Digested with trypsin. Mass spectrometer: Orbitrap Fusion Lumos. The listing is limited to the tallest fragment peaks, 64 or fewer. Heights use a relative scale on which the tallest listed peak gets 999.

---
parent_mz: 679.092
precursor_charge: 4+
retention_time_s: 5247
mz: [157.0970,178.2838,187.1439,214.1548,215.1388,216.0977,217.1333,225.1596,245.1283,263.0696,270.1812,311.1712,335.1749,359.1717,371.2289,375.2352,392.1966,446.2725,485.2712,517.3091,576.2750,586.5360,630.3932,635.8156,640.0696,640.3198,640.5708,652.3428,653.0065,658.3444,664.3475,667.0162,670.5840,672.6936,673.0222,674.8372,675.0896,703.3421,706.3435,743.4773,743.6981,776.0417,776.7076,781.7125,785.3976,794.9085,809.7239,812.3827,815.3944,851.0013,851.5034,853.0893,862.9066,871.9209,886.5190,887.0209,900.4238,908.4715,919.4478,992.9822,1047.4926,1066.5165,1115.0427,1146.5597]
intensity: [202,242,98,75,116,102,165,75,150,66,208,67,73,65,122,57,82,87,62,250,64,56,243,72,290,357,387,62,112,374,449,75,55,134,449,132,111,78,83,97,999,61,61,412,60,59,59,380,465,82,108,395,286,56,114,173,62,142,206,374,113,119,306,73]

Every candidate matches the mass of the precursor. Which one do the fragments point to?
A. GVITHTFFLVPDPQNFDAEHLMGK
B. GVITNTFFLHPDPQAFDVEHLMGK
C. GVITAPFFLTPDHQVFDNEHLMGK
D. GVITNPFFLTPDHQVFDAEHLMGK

Candidate D, GVITNPFFLTPDHQVFDAEHLMGK.

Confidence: very strong
What each peak is: {"335.1749": "y3", "785.3976": "y7", "900.4238": "y8", "1047.4926": "y9", "1146.5597": "y10", "706.3435": "y12++", "812.3827": "y14++", "862.9066": "y15++", "919.4478": "y16++", "992.9822": "y17++", "1066.5165": "y18++", "1115.0427": "y19++", "743.6981": "y19+++", "781.7125": "y20+++", "815.3944": "y21+++", "853.0893": "y22+++", "640.0696": "y22++++", "157.0970": "b2", "270.1812": "b3", "371.2289": "b4", "485.2712": "b5", "674.8372": "p-NH3++++", "187.1439": "int IT-CO", "215.1388": "int IT", "216.0977": "int TN", "217.1333": "int PF-CO", "245.1283": "int PF", "359.1717": "int NPF", "392.1966": "int PFF", "640.3198": "y22++++ isotope", "640.5708": "y22++++ 2nd isotope", "675.0896": "p-NH3++++ isotope"}